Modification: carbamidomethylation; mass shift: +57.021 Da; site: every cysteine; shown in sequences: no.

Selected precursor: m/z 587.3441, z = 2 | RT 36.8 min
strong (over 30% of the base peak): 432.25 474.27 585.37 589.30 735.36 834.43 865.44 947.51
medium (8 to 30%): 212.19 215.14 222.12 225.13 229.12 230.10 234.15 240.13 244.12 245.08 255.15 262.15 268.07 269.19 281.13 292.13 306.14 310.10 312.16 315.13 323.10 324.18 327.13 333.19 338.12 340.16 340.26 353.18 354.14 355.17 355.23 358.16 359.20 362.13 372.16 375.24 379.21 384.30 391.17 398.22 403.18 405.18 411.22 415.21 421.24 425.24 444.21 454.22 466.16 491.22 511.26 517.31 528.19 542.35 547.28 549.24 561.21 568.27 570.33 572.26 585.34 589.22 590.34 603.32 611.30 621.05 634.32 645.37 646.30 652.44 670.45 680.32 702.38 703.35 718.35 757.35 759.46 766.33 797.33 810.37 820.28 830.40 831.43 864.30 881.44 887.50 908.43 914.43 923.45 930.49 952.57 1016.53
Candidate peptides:
#1 IILVTSDVSAR (confidence 65%)
#2 LILVTSDVSAR (confidence 30%)
Leucine and isoleucine cannot be told apart here.
Precursor neutral mass: 1172.674 Da
Assignments for the first candidate:
- y3, 333.19
- y4, 432.25
- y5, 547.28
- y6, 634.32
- y7, 735.36
- y8, 834.43
- y9, 947.51
- b3, 340.26
- y9-NH3, 930.49
- internal VTSD, 403.18

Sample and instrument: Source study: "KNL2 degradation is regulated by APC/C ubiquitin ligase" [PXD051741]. Sample from Arabidopsis thaliana. The sample: extract: IgG bead affinity purification, in-gel tryptic digest. The proteins were cleaved with trypsin. Analysis was carried out on maXis.